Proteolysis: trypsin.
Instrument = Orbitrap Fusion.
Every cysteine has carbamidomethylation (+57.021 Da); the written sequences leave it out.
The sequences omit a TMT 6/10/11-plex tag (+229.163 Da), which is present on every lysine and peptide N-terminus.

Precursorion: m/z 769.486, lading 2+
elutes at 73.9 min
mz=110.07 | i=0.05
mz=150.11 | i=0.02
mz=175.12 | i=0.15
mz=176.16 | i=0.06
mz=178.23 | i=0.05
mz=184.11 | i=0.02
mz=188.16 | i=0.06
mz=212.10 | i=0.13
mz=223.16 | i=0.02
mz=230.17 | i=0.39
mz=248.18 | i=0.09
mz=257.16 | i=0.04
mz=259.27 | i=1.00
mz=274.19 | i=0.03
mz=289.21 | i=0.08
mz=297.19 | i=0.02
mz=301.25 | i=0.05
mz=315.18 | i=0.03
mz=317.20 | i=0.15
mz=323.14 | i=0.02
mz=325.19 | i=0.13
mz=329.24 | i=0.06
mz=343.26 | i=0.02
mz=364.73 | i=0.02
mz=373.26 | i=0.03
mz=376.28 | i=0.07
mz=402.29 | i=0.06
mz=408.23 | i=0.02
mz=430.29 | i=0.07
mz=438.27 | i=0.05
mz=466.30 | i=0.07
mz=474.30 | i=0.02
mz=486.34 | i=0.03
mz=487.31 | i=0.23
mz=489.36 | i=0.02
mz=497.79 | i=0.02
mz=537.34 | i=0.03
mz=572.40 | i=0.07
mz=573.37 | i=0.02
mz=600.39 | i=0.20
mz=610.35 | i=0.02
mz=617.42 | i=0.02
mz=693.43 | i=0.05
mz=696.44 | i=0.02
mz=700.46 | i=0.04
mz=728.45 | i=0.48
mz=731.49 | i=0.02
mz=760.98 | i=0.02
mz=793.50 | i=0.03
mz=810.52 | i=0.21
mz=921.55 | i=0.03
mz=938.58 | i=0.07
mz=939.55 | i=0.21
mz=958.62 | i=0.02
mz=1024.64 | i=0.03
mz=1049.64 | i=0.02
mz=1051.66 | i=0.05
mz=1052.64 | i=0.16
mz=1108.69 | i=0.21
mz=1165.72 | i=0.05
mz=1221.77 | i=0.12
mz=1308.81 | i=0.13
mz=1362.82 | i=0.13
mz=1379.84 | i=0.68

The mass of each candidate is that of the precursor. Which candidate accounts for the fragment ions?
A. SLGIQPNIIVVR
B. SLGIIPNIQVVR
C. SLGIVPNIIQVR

The answer is A.

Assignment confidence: 0.99
Assigned peaks: 175.12 y1, 274.19 y2, 373.26 y3, 486.34 y4, 810.52 y7, 938.58 y8, 1051.66 y9, 1108.69 y10, 1221.77 y11, 317.20 b1, 430.29 b2, 487.31 b3, 600.39 b4, 728.45 b5, 939.55 b7, 1052.64 b8, 1165.72 b9, 257.16 y2-NH3, 696.44 y6-NH3, 793.50 y7-NH3, 289.21 a1, 402.29 a2, 572.40 a4, 700.46 a5, 1024.64 a8, 760.98 p-NH3^2, 184.11 int(PN-CO), 212.10 int(PN), 325.19 int(PNI), 438.27 int(PNII), 537.34 int(PNIIV), 230.17 tag ion